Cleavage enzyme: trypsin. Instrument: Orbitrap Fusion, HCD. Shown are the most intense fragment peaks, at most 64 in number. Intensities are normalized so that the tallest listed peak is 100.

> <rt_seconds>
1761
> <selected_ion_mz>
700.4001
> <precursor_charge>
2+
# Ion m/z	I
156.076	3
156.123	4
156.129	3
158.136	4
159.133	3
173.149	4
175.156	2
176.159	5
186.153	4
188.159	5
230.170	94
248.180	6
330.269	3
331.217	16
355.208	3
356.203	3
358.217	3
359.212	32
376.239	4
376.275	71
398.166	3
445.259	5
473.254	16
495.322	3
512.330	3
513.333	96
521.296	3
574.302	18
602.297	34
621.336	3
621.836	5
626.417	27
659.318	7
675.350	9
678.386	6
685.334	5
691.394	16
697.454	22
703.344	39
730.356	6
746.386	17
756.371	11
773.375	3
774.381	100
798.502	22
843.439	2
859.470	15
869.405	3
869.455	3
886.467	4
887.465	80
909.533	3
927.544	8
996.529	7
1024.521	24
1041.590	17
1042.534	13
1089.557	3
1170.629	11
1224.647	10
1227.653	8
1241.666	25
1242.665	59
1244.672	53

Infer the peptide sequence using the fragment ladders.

Precursor (2+) at m/z 700.4001: neutral mass 1398.786 Da.

The y ions, taken from the C-terminus, build up from water plus a proton (19.018):
y1 376.275: +357.257 = K(+229.16)
y2 513.333: +137.058 = H
y3 626.417: +113.084 = L/I
y4 697.454: +71.037 = A
y5 798.502: +101.048 = T
y6 927.544: +129.042 = E
y7 1041.590: +114.046 = N
From the last y ion to the intact peptide (MH+): 358.20 = E with the terminal +229.16

b fragments, read from the N-terminus, starting with one proton (1.007):
b1 359.212: +358.205 = E with the terminal +229.16
b2 473.254: +114.042 = N
b3 602.297: +129.043 = E
b4 703.344: +101.047 = T
b5 774.381: +71.037 = A
b6 887.465: +113.084 = L/I
b7 1024.521: +137.056 = H
MH+ - H2O - last b ion: 357.26 = K(+229.16)

The peptide that matches is (tmt)-ENETAIHK(tmt), with a calculated mass of 1398.787 Da. The steps do not tell L from I, so the letters chosen there are not shown by the ladders.

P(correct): 99%
What each peak is: 774.381 b5, 513.333 y2, 230.170 tag ion, 887.465 b6, 376.275 y1, 703.344 b4, 602.297 b3, 359.212 b1, 626.417 y3, 1024.521 b7, 798.502 y5, 697.454 y4, 574.302 a3, 1041.590 y7, 746.386 a5, 331.217 a1, 473.254 b2, 691.394 p-H2O^2+, 859.470 a6, 756.371 b5-H2O, 675.350 a4, 927.544 y6, 996.529 a7, 445.259 a2, 685.334 b4-H2O, 909.533 y6-H2O, 869.455 b6-H2O, 495.322 y2-H2O, 521.296 y7^2+